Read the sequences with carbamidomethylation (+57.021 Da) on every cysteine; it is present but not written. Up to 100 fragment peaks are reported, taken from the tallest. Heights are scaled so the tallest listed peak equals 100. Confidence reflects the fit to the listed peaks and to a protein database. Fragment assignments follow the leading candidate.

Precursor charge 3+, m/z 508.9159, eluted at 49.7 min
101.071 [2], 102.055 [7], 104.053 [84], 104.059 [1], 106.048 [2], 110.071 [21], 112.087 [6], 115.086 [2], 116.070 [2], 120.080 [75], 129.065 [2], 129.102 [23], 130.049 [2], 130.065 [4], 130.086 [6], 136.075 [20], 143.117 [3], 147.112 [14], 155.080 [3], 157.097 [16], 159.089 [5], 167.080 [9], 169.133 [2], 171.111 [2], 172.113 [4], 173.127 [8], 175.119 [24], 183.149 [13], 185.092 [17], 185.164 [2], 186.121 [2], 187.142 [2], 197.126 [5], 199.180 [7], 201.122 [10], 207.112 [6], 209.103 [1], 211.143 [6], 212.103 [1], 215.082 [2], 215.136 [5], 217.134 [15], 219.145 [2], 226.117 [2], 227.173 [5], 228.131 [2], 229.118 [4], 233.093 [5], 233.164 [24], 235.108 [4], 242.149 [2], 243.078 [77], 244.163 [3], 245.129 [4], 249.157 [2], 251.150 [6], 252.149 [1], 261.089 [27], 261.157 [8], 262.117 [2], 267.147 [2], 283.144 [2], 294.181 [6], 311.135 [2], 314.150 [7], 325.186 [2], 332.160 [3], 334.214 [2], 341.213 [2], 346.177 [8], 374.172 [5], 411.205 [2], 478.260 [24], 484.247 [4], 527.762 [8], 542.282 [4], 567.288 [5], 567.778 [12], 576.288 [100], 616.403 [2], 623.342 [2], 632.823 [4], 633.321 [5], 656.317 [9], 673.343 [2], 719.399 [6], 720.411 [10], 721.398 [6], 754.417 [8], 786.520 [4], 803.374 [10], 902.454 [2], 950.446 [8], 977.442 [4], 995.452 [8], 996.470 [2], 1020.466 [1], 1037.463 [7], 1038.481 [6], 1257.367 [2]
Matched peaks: 175.119 y1 +R | 673.343 y5 | 484.247 y7^2 +FF | 527.762 y8^2 +S | 576.288 y9^2 +P | 632.823 y10^2 +I | 130.049 b1 +(+42.01)-S | 261.089 b2 +M | 374.172 b3 +I | 542.282 y4-NH3 | 656.317 y5-NH3 | 950.446 y7-NH3 | 567.288 y9-H2O^2 | 567.778 y9-NH3^2 | 243.078 b2-H2O | 102.055 a1 | 233.093 a2 | 346.177 a3 | 157.097 internal PS-CO | 167.080 internal PS-H2O | 183.149 internal IP-CO | 185.092 internal PS | 207.112 internal SF-CO | 211.143 internal IP | 217.134 internal MI-CO | 235.108 internal SF | 245.129 internal MI | 262.117 internal FN | 314.150 internal PSF-H2O | 332.160 internal PSF | 104.053 immonium M | 112.087 immonium R-NH3 | 120.080 immonium F | 633.321 y10^2 isotope
Suggested sequence: (+42.01)-SMIPSFFNNNRR (99%)
Error: -2.9 ppm | Cleavages seen: 7 of 11 | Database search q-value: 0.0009 | Source protein: 17.6 kDa class I heat shock protein 2 (HSP17.6B, Q9ZW31) | Measured neutral mass: 1523.726 Da | Order taken from the database: N8-R11

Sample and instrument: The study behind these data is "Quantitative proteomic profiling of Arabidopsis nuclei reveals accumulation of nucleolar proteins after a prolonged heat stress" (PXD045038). Species of origin: Arabidopsis thaliana. Conditions of this sample: strain: Col-0; material: seedling nuclei; time: 15-day-old seedlings; medium: MS medium with 1% sucrose; extract: nuclear protein extract. Protein digestion was performed with trypsin. The instrument in this experiment was Q Exactive Plus.